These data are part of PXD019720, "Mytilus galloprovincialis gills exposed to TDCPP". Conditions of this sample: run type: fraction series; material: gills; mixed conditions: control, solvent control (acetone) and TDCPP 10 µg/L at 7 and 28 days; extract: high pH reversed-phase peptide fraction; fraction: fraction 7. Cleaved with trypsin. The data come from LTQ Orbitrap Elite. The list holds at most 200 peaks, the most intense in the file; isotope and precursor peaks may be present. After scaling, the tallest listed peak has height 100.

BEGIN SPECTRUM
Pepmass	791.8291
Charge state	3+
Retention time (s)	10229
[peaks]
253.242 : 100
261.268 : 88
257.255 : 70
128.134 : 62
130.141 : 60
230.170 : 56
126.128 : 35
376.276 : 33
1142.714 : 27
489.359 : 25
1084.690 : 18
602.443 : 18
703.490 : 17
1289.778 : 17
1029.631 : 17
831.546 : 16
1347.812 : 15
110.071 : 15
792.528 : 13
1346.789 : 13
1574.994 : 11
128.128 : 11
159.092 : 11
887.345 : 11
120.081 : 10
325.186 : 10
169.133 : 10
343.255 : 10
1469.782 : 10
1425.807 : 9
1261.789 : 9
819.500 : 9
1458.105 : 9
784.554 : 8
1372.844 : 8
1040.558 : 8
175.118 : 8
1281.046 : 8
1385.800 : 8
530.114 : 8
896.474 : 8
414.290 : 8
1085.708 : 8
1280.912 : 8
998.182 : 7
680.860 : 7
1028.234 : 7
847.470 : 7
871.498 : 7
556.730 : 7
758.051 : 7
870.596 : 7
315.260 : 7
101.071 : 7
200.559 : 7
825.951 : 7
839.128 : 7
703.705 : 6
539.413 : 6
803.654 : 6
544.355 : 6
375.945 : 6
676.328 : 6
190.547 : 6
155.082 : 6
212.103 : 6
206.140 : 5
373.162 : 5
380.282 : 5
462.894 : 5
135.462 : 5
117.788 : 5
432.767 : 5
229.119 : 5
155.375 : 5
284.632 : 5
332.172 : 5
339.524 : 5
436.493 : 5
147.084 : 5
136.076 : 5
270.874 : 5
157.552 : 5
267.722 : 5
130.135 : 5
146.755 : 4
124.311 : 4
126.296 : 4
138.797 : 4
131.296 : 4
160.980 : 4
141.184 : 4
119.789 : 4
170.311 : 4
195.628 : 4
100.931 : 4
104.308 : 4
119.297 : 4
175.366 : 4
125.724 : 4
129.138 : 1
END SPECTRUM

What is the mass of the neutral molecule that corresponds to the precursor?
First m/z − 1.00728, then × 3: 2372.465 Da.

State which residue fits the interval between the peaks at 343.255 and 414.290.
The residue mass of alanine (A) is 71.037, which matches the gap of 71.035.

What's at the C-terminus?
Lysine, symbol K.

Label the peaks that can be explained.
376.276 y(1) +K(tmt), 489.359 y(2) +I, 602.443 y(3) +L, 703.490 y(4) +T, 831.546 y(5) +Q, 1084.690 y(8) +GPV, 343.255 b(1) +(tmt)-I, 414.290 b(2) +A, 1029.631 b(5) +K(tmt)EE, 1142.714 b(6) +I, 1289.778 b(7) +F, 315.260 a(1), 1261.789 a(7), 325.186 internal-PVQ, 101.071 imm. Q, 120.081 imm. F, 230.170 whole tag, 126.128 reporter ion, 128.128 reporter ion, 128.134 reporter ion, 129.138 reporter ion, 130.135 reporter ion, 130.141 reporter ion

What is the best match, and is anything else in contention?
  (tmt)-IAK(tmt)EEIFGPVQTLIK(tmt) - 99%

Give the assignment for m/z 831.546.
Ion: y(5). m/z: 831.546. Corresponds to the last 5 residues (QTLIK), charge 1+.

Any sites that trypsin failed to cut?
1 (after K3).

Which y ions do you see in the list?
y1, y2, y3, y4, y5 and y8.